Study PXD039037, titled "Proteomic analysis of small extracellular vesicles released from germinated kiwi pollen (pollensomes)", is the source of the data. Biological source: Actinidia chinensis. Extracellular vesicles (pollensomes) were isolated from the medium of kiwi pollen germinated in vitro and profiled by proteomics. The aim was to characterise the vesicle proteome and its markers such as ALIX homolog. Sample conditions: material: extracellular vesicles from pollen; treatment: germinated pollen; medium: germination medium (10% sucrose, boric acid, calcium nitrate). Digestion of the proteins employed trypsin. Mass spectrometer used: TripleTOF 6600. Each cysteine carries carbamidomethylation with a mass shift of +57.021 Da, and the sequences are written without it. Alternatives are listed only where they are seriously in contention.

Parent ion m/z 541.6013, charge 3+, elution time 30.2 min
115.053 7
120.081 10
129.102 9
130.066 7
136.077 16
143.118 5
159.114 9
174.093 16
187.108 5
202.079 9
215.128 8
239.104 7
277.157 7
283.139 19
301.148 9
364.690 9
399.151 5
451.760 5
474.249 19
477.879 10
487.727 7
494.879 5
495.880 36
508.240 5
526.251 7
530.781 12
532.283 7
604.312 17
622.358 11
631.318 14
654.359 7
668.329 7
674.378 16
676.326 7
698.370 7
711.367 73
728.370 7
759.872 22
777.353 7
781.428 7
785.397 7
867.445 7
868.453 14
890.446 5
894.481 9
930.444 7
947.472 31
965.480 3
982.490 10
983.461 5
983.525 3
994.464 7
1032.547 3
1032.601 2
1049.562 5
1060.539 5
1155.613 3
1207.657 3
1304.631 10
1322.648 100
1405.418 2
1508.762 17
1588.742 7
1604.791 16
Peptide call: NSVDFIGLNHYTSR 99%
Monoisotopic mass: 1621.7849 Da
Matched intensity: 50%
Protein match: Beta-glucosidase (CEY00_Acc24746, A0A2R6PWK1)
Location: 316-329
Order not fixed by the main ion series: N9-R14
Annotation: 120.081 = Imm-F, 136.077 = Imm-Y, 159.114 = internal-SV-CO, 187.108 = internal-SV, 202.079 = b(2), 283.139 = b(3)-H2O, 301.148 = b(3), 399.151 = b(4)-NH3, 530.781 = y(9)++, 604.312 = y(10)++, 676.326 = b(6), 711.367 = y(12)++, 777.353 = y(6), 890.446 = y(7), 930.444 = y(8)-NH3, 947.472 = y(8), 1060.539 = y(9), 1304.631 = y(11)-H2O, 1322.648 = y(11), 1508.762 = y(13)